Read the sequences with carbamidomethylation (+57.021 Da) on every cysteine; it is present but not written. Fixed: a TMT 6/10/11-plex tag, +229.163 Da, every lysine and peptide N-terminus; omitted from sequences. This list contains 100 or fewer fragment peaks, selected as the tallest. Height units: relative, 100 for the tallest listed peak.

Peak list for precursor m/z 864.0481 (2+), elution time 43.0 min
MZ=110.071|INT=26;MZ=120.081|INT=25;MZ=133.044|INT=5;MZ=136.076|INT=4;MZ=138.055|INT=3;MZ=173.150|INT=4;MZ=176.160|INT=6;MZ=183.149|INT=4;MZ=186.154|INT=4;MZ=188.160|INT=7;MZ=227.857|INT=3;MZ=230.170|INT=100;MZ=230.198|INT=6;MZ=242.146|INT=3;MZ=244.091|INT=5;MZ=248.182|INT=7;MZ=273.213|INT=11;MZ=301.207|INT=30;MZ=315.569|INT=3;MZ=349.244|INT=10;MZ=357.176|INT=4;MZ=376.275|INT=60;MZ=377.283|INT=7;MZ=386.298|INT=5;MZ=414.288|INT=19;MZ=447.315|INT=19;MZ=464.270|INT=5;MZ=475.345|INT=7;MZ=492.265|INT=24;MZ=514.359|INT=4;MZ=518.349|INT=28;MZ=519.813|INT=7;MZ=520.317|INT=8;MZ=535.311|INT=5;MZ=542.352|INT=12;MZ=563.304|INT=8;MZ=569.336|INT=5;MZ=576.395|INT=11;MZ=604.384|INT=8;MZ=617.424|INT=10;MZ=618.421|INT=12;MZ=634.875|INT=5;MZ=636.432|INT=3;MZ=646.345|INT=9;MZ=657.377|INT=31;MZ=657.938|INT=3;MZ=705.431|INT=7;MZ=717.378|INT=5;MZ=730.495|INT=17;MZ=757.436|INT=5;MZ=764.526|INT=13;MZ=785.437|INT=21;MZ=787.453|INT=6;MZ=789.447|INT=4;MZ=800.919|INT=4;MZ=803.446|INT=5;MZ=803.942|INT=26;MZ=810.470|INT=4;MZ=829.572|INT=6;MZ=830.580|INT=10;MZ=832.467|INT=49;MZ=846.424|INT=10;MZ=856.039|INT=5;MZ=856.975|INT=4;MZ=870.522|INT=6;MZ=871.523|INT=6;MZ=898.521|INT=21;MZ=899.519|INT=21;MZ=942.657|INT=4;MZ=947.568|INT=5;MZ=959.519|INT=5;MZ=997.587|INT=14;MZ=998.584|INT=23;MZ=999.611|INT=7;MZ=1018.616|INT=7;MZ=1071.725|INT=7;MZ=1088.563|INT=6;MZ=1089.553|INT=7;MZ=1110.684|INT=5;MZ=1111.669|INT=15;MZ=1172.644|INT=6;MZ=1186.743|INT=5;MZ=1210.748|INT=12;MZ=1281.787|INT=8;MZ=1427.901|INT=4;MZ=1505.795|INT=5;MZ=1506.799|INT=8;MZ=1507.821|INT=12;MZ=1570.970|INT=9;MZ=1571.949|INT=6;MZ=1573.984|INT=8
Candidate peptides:
1) ALQDQLVLVAAK | very high, 99%
Modified residues: only the fixed ones
Molecular formula: C73[13C]8H141N17[15N]2O21
Theoretical neutral mass: 1726.0759 Da
Mass error: +3.4 ppm
Share of listed intensity explained: 45%
Bonds covered: 11 of 11
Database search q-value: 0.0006
Protein's organism: Homo sapiens
Fragment matches: 230.170 (tag ion); 273.213 (a1); 301.207 (b1); 357.176 (internal-LQD); 376.275 (y1); 386.298 (a2); 414.288 (b2); 447.315 (y2); 514.359 (a3); 518.349 (y3); 542.352 (b3); 617.424 (y4); 657.377 (b4); 705.431 (y11-NH3++); 730.495 (y5); 785.437 (b5); 829.572 (y6); 870.522 (a6); 871.523 (a6 isotope); 898.521 (b6); 899.519 (b6 isotope); 942.657 (y7); 997.587 (b7); 1110.684 (b8)

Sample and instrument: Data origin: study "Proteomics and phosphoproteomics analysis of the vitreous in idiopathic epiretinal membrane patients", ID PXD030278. Origin (species): Homo sapiens. The study characterizes the vitreous proteome and phosphoproteome of patients with idiopathic epiretinal membrane, compared with patients with idiopathic macular hole as controls, to find fibrosis-related biomarkers and therapeutic targets. Samples were TMT-labelled and pooled, with parallel reaction monitoring used for verification. Sample details: material: vitreous humor. Protease: trypsin. Precursors were fragmented using HCD; instrument: Orbitrap Exploris 480.